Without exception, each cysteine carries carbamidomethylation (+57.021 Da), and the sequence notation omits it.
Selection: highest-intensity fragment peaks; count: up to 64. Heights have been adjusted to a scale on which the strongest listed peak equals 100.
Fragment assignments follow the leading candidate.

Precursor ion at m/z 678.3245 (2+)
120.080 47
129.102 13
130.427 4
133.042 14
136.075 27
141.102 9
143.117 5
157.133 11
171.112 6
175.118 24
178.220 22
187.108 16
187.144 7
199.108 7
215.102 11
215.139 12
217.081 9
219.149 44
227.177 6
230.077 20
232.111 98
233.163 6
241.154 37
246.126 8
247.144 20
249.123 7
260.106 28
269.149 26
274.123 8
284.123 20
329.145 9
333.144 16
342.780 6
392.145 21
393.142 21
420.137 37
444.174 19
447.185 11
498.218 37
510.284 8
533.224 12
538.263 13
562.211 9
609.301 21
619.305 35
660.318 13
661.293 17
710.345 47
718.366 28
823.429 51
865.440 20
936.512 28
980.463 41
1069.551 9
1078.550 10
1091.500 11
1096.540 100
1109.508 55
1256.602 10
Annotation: y1 = 175.118, y4 = 538.263, y5 = 609.301, y6 = 710.345, y7 = 823.429, y8 = 936.512, y9 = 1096.540, b2 = 260.106, b3 = 420.137, b4 = 533.224, a1 = 133.042, a2 = 232.111, a3 = 392.145, internal LT-CO = 187.144, internal LT = 215.139, internal SE = 217.081, internal LL = 227.177, internal CL-CO = 246.126, internal CL = 274.123, F immonium = 120.080
Sequences that fit:
* CVCLLTAFSER, 99%
Calculated monoisotopic mass: 1354.6373 Da
Backbone bonds with an ion: 7 of 10
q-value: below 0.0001
From protein: Spermatogenesis-associated protein 20 (SPATA20, Q8TB22)
Location: 669-679

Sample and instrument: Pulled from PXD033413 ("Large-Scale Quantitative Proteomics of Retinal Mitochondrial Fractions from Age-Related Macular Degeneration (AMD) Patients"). Sampled organism(s): Homo sapiens. Sample details: material: retinal pigment epithelium, organelle-enriched fraction; clinical group: early AMD (Minnesota Grading System stage 2). Peptides were generated by digestion with trypsin. Note that the instrument was Orbitrap Fusion Lumos.